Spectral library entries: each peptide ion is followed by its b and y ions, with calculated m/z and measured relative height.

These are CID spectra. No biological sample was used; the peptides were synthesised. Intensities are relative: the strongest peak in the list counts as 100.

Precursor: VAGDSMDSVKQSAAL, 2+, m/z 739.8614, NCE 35
228.134[3] = b(3)
274.176[2] = y(3)
343.161[9] = b(4)
361.208[3] = y(4)
402.235[1] = y(8) 2+
430.193[5] = b(5)
489.267[8] = y(5)
525.268[2] = y(10) 2+
559.761[4] = b(11) 2+
561.234[15] = b(6)
603.277[9] = b(12) 2+
617.362[100] = y(6)
626.298[14] = y(12) 2+
638.796[30] = b(13) 2+
654.809[12] = y(13) 2+
674.314[97] = b(14) 2+
676.261[28] = b(7)
690.327[11] = y(14) 2+
716.430[18] = y(7)
763.293[19] = b(8)
803.462[27] = y(8)
862.361[57] = b(9)
918.489[42] = y(9)
990.456[10] = b(10)
1049.530[17] = y(10)
1118.515[13] = b(11)
1136.562[15] = y(11)
1205.547[16] = b(12)
1251.589[5] = y(12)
1276.584[27] = b(13)
1308.610[6] = y(13)
1347.621[4] = b(14)
1379.647[1] = y(14)

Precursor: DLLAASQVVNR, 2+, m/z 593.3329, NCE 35
175.119[5] = y(1)
229.118[32] = b(2)
289.162[82] = y(2)
308.182[1] = y(5) 2+
342.202[59] = b(3)
351.698[1] = y(6) 2+
387.217[1] = y(7) 2+
388.230[68] = y(3)
413.239[51] = b(4)
422.735[3] = y(8) 2+
479.277[60] = y(9) 2+
484.277[69] = b(5)
487.299[48] = y(4)
535.819[2] = y(10) 2+
571.309[28] = b(6)
615.357[31] = y(5)
699.367[22] = b(7)
702.389[100] = y(6)
773.426[93] = y(7)
798.436[54] = b(8)
844.464[84] = y(8)
897.504[77] = b(9)
957.548[12] = y(9)
1011.547[17] = b(10)

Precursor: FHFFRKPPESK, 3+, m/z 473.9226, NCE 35
143.071[1] = b(2) 2+
147.113[3] = y(1)
182.097[2] = y(3) 2+
230.624[1] = y(4) 2+
234.145[44] = y(2)
279.150[3] = y(5) 2+
285.135[63] = b(2)
290.139[1] = b(4) 2+
343.198[2] = y(6) 2+
363.187[1] = y(3)
368.190[4] = b(5) 2+
421.248[6] = y(7) 2+
432.203[21] = b(3)
432.237[21] = b(6) 2+
460.240[8] = y(4)
480.764[2] = b(7) 2+
494.782[15] = y(8) 2+
529.290[3] = b(8) 2+
557.293[13] = y(5)
568.317[100] = y(9) 2+
579.271[25] = b(4)
593.811[89] = b(9) 2+
636.846[39] = y(10) 2+
637.327[39] = b(10) 2+
685.388[3] = y(6)
735.373[10] = b(5)
841.489[1] = y(7)
863.468[5] = b(6)
960.520[1] = b(7)
988.557[1] = y(8)